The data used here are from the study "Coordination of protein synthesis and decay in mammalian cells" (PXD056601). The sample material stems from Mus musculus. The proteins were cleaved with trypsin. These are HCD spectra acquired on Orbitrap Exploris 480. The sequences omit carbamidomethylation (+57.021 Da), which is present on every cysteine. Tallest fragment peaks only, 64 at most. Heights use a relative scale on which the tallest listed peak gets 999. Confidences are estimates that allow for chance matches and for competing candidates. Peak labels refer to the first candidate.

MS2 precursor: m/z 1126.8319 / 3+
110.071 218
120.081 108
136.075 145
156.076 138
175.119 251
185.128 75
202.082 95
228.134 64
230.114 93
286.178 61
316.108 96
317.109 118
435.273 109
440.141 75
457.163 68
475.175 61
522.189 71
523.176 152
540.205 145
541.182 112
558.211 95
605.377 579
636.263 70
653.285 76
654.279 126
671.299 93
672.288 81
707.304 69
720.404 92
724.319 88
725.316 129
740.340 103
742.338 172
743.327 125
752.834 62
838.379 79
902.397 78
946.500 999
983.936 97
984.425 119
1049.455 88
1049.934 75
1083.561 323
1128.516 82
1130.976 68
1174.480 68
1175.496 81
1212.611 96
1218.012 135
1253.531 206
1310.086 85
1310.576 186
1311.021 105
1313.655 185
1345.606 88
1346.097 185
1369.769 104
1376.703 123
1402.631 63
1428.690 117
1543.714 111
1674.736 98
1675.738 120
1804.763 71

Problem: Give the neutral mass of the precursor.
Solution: Result 3377.474 Da; calc: (m/z − 1.00728) × 3.

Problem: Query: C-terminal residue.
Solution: Arginine (R)

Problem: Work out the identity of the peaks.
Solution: 175.119 y(1), 435.273 y(3), 605.377 y(5), 720.404 y(6), 946.500 y(8), 1083.561 y(9), 1212.611 y(10), 1313.655 y(11), 1428.690 y(12), 1543.714 y(13), 1674.736 y(14), 902.397 y(15)^2, 983.936 y(16)^2, 1049.455 y(17)^2, 1130.976 y(18)^2, 1174.480 y(19)^2, 1218.012 y(20)^2, 1253.531 y(21)^2, 1310.086 y(22)^2, 1345.606 y(23)^2, 202.082 b(2), 317.109 b(3), 475.175 b(5), 457.163 b(5)-18, 558.211 b(6)-18, 671.299 b(7)-18, 672.288 b(7)-17, 742.338 b(8)-18, 743.327 b(8)-17, 185.128 int. LA, 286.178 int. TLA, 110.071 imm H, 120.081 imm F, 136.075 imm Y, 1310.576 y(22)^2 M+1, 1346.097 y(23)^2 M+1, 1675.738 y(14) M+1

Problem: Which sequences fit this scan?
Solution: SNDGTTLAIASSYMYEMDDTEHPEDGIFIR
How sure: high, 99%

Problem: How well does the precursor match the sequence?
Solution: m/z (calc) = 1126.8307; error = +1.0 ppm.

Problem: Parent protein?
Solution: Mitotic checkpoint protein BUB3 (Bub3, Q9WVA3), residues 285 to 314.

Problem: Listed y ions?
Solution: y1, y3, y5, y6, y8, y9, y10, y11, y12, y13, y14, y15, y16, y17, y18, y19, y20, y21, y22 and y23.

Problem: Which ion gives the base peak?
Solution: m/z: 946.500 | Ion: y(8) | Description: the last 8 residues (PEDGIFIR), charge 1+